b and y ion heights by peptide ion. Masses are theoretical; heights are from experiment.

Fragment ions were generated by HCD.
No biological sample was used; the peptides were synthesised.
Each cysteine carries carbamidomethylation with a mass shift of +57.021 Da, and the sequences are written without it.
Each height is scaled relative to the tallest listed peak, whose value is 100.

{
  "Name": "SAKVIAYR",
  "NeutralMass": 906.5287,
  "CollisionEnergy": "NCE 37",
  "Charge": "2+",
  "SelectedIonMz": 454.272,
  "peaks": [[159.076, 51, "b2"], [175.119, 31, "y1"], [287.171, 3, "b3"], [338.182, 9, "y2"], [375.237, 6, "y6++"], [386.240, 19, "b4"], [409.219, 25, "y3"], [522.303, 91, "y4"], [621.372, 100, "y5"], [749.467, 17, "y6"]]
}

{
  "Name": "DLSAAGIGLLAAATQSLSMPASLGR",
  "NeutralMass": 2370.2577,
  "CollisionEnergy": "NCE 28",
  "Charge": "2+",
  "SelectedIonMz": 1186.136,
  "peaks": [[175.119, 16, "y1"], [232.140, 21, "y2"], [345.224, 6, "y3"], [432.257, 10, "y4"], [458.225, 8, "b5"], [515.246, 21, "b6"], [600.346, 100, "y6"], [628.330, 27, "b7"], [685.352, 19, "b8"], [731.387, 22, "y7"], [798.436, 22, "b9"], [818.419, 34, "y8"], [911.520, 12, "b10"], [931.503, 14, "y9"], [982.557, 9, "b11"], [1018.535, 23, "y10"], [1053.594, 15, "b12"], [1124.631, 12, "b13"], [1146.594, 15, "y11"], [1247.641, 28, "y12"], [1318.678, 31, "y13"], [1389.715, 37, "y14"], [1460.753, 40, "y15"], [1573.837, 14, "y16"], [1686.921, 10, "y17"], [1743.942, 23, "y18"]]
}

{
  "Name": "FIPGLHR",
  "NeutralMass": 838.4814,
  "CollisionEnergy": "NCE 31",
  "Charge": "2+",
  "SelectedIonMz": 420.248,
  "peaks": [[175.119, 15, "y1"], [241.645, 2, "y4++"], [261.160, 4, "b2"], [290.172, 73, "y5++"], [312.178, 6, "y2"], [346.714, 1, "y6++"], [425.262, 8, "y3"], [482.283, 40, "y4"], [579.336, 100, "y5"], [692.420, 1, "y6"]]
}

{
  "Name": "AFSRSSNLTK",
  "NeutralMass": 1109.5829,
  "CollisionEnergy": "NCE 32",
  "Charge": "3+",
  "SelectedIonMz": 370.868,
  "peaks": [[147.113, 100, "y1"], [219.113, 11, "b2"], [248.160, 76, "y2"], [361.245, 8, "y3"], [446.746, 99, "y8++"], [462.246, 4, "b4"], [475.287, 4, "y4"], [520.280, 51, "y9++"], [549.278, 3, "b5"], [649.352, 24, "y6"], [750.353, 5, "b7"], [892.485, 3, "y8"]]
}

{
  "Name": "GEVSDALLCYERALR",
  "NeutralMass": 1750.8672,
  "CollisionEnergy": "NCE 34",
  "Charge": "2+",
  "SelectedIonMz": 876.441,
  "peaks": [[175.119, 58, "y1"], [187.071, 16, "b2"], [286.140, 12, "b3"], [288.203, 73, "y2"], [359.240, 8, "y3"], [515.341, 7, "y4"], [540.785, 7, "y8++"], [597.327, 11, "y9++"], [632.845, 100, "y10++"], [672.320, 12, "b7"], [733.875, 9, "y12++"], [783.409, 22, "y13++"], [1466.742, 7, "y12"], [1577.763, 11, "b14"]]
}

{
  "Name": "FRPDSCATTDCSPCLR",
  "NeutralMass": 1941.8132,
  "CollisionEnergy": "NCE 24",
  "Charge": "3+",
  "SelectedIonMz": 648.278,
  "peaks": [[175.119, 12, "y1"], [273.147, 26, "y4++"], [288.203, 5, "y2"], [304.177, 17, "b2"], [316.663, 9, "y5++"], [382.163, 6, "b6++"], [396.678, 12, "y6++"], [417.682, 22, "b7++"], [448.234, 7, "y3"], [454.192, 9, "y7++"], [468.206, 50, "b8++"], [504.716, 19, "y8++"], [516.257, 10, "b4"], [518.729, 11, "b9++"], [545.286, 100, "y4"], [555.239, 13, "y9++"], [576.243, 22, "b10++"], [603.289, 8, "b5"], [632.318, 70, "y5"], [656.258, 12, "b11++"], [699.774, 7, "b12++"], [763.319, 22, "b6"], [792.349, 66, "y6"], [820.329, 4, "y14++"], [828.316, 2, "b14++"], [834.356, 59, "b7"], [907.376, 77, "y7"], [935.404, 28, "b8"], [1008.424, 50, "y8"], [1036.452, 8, "b9"], [1109.471, 19, "y9"], [1151.479, 11, "b10"], [1180.509, 3, "y10"], [1311.509, 2, "b11"], [1398.541, 4, "b12"]]
}

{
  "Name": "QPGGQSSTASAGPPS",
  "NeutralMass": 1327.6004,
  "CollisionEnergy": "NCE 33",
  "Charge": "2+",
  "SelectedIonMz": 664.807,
  "peaks": [[203.103, 39, "y2"], [226.119, 2, "b2"], [283.140, 1, "b3"], [300.155, 100, "y3"], [340.162, 12, "b4"], [357.177, 13, "y4"], [428.214, 1, "y5"], [468.220, 2, "b5"], [515.246, 1, "y6"], [555.252, 2, "b6"], [642.284, 1, "b7"], [743.332, 1, "b8"], [814.369, 4, "b9"], [861.395, 1, "y10"], [901.401, 3, "b10"], [972.438, 2, "b11"], [1029.460, 12, "b12"]]
}

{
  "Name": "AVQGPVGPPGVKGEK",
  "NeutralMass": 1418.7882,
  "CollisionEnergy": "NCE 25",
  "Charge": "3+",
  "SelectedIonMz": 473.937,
  "peaks": [[147.113, 3, "y1"], [171.113, 30, "b2"], [276.155, 1, "y2"], [299.171, 13, "b3"], [309.184, 1, "y6++"], [333.177, 4, "y3"], [356.193, 5, "b4"], [357.711, 1, "y7++"], [406.237, 13, "y8++"], [434.748, 45, "y9++"], [461.272, 2, "y4"], [484.282, 5, "y10++"], [532.809, 46, "y11++"], [552.314, 4, "b6"], [560.340, 1, "y5"], [561.319, 100, "y12++"], [609.336, 2, "b7"], [625.349, 54, "y13++"], [674.883, 1, "y14++"], [714.414, 13, "y7"], [811.467, 15, "y8"], [860.462, 1, "b10"], [868.489, 20, "y9"], [967.557, 3, "y10"], [1064.610, 1, "y11"], [1121.631, 1, "y12"]]
}

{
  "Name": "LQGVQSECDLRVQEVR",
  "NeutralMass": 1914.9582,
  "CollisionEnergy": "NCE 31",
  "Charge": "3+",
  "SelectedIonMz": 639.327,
  "peaks": [[175.119, 3, "y1"], [242.150, 13, "b2"], [274.187, 7, "y2"], [299.171, 6, "b3"], [398.240, 1, "b4"], [450.275, 11, "y7++"], [507.788, 1, "y8++"], [587.803, 4, "y9++"], [652.325, 2, "y10++"], [695.841, 17, "y11++"], [759.870, 23, "y12++"], [809.404, 7, "y13++"], [837.915, 100, "y14++"], [899.542, 1, "y7"], [901.944, 6, "y15++"]]
}

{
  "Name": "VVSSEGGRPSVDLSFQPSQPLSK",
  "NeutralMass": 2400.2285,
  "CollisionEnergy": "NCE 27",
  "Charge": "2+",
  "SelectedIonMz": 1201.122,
  "peaks": [[234.145, 10, "y2"], [444.282, 100, "y4"], [572.340, 7, "y5"], [756.425, 62, "y7"], [772.395, 13, "b8"], [884.484, 5, "y8"], [893.478, 5, "y16++"], [950.500, 18, "y18++"], [979.484, 4, "b19++"], [1028.011, 4, "b20++"], [1055.548, 5, "b11"], [1084.553, 6, "b21++"], [1102.053, 5, "y21++"], [1170.575, 40, "b12"], [1231.668, 25, "y11"], [1283.659, 7, "b13"], [1346.695, 5, "y12"], [1370.691, 6, "b14"], [1517.759, 9, "b15"], [1629.848, 6, "y15"], [1645.818, 47, "b16"], [1829.903, 6, "b18"], [1957.961, 30, "b19"]]
}